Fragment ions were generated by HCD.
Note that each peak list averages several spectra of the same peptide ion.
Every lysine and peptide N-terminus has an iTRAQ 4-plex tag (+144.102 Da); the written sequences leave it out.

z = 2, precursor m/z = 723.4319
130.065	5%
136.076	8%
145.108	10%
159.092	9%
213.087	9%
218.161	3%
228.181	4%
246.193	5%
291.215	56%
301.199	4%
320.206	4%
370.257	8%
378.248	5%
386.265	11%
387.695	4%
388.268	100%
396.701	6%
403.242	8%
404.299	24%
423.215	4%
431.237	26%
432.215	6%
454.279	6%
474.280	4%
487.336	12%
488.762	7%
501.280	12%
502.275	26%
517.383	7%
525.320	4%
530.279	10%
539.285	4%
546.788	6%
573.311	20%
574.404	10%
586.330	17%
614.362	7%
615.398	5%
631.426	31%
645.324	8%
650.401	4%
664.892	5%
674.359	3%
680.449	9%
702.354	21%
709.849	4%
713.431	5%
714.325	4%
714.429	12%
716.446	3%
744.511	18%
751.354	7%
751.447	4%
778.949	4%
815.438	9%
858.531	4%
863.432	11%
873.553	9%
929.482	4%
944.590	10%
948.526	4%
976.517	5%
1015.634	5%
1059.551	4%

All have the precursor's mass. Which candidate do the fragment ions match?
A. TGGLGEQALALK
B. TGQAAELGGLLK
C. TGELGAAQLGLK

B, sequence TGQAAELGGLLK. How many b and y ions match? 2 for A, 15 for B and 4 for C.

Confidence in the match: almost certain
Interpreted peaks:
145.108,cleaved tag
218.161,a1
291.215,y1
403.242,a3
404.299,y2
431.237,b3
474.280,a4
502.275,b4
517.383,y3
573.311,b5
574.404,y4
631.426,y5
674.359,a6
702.354,b6
714.429,p-H2O²⁺
744.511,y6
815.438,b7
873.553,y7
929.482,b9
944.590,y8
1015.634,y9